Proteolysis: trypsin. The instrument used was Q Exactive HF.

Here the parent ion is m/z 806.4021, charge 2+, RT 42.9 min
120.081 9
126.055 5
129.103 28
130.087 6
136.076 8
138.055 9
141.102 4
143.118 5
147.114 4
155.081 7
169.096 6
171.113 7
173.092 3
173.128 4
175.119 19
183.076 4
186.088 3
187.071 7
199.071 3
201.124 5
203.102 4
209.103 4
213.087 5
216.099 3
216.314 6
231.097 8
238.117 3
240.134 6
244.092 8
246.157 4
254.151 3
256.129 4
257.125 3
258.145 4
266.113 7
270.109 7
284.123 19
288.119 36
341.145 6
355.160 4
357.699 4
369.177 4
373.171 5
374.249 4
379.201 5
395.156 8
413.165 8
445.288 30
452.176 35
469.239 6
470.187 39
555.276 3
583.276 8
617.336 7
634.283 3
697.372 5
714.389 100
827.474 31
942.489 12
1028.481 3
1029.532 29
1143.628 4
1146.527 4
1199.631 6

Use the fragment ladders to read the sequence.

Neutral precursor mass: 1610.790 Da, from m/z 806.4021 at charge 2+.

Take water plus a proton (19.018) as the start and read the y series from the C-terminus:
y1 175.119: +156.101 = R
y2 246.157: +71.038 = A
y3 374.249: +128.092 = K
y4 445.288: +71.039 = A
y6 617.336: +172.048 = a gap that could be D + G
y7 714.389: +97.053 = P
y8 827.474: +113.085 = L/I
y9 942.489: +115.015 = D
y10 1029.532: +87.043 = S
y12 1199.631: +170.099 = a gap that could be A + V, or G + L/I
From the end of the y ladder to the whole peptide (MH+): 412.17 = an open gap

b series | from N-terminus | start H+ (1.007):
b 183.076: +182.069 = an open gap
b 284.123: +101.047 = T
b 413.165: +129.042 = E
b 470.187: +57.022 = G
b 583.276: +113.089 = L/I

These steps get as far as <gap 182.069>TEGLSDLP<gap 172.048>AKAR, leaving the gaps open. Any L could be I.

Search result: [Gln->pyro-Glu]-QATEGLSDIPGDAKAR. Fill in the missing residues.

[Gln->pyro-Glu]-QA accounts for the 182.069 gap (calc. 182.069).
GD accounts for the 172.048 gap (calc. 172.048).
The peptide's calculated mass is 1610.790 Da.

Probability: 0.99
Interpreted peaks: internal GL-CO (143.118) | a2 (155.081) | internal GL (171.113) | internal AT (173.092) | internal LS-CO (173.128) | y1 (175.119) | b2 (183.076) | internal EG (187.071) | internal LS (201.124) | internal TE-CO (203.102) | internal TE-H2O (213.087) | internal TE (231.097) | internal GLS-H2O (240.134) | internal GDA (244.092) | y2 (246.157) | a3 (256.129) | internal GLS (258.145) | b3-H2O (266.113) | internal PGD (270.109) | b3 (284.123) | internal TEG (288.119) | internal PGDA (341.145) | internal GLSD (373.171) | y3 (374.249) | b4-H2O (395.156) | b4 (413.165) | y4 (445.288) | b5-H2O (452.176) | internal PGDAK (469.239) | b5 (470.187) | a6 (555.276) | b6 (583.276) | y6 (617.336) | y7 (714.389) | y8 (827.474) | y9 (942.489) | y10 (1029.532) | y12 (1199.631)